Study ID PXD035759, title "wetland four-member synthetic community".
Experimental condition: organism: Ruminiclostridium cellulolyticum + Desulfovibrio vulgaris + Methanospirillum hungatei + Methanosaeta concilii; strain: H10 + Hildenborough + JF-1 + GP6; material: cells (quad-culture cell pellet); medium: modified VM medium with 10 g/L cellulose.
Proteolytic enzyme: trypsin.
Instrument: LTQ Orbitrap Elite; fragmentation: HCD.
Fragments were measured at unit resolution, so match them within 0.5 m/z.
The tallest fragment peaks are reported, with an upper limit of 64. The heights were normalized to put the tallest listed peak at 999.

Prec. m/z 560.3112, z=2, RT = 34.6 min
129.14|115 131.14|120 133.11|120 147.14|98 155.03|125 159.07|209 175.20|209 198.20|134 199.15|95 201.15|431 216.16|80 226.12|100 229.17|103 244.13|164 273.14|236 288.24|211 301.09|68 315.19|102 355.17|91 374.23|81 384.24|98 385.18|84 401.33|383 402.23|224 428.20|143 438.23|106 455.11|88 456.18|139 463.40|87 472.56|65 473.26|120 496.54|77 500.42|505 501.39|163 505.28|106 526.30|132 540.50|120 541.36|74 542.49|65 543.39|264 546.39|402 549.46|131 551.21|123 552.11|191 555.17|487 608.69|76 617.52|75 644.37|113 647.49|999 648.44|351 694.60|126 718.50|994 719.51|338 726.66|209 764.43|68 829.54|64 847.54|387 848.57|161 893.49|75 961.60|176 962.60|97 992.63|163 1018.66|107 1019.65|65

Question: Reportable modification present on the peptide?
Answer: None to report.

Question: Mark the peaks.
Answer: 131.14 [a2] | 159.07 [b2] | 175.20 [y1] | 273.14 [b3] | 288.24 [y2] | 374.23 [a4] | 384.24 [b4-H2O] | 401.33 [y3] | 402.23 [b4] | 456.18 [b5-NH3] | 472.56 [y8-H2O(2+)] | 473.26 [b5] | 500.42 [y4] | 501.39 [y4 iso1] | 551.21 [p-H2O(2+)] | 647.49 [y5] | 648.44 [y5 iso1] | 718.50 [y6] | 719.51 [y6 iso1] | 829.54 [y7-H2O] | 847.54 [y7] | 848.57 [y7 iso1] | 961.60 [y8] | 962.60 [y8 iso1] | 1018.66 [y9] | 1019.65 [y9 iso1]

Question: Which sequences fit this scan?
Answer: TGNEAFVILR
Est. probability: 0.99

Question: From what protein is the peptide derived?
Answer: Amino acid-binding ACT domain protein (Ccel_0670, B8I7C6, Ruminiclostridium cellulolyticum), residues 107 to 116.

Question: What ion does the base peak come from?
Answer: The identity of the m/z 647.49 peak is y5: the last 5 residues (FVILR), charge 1+.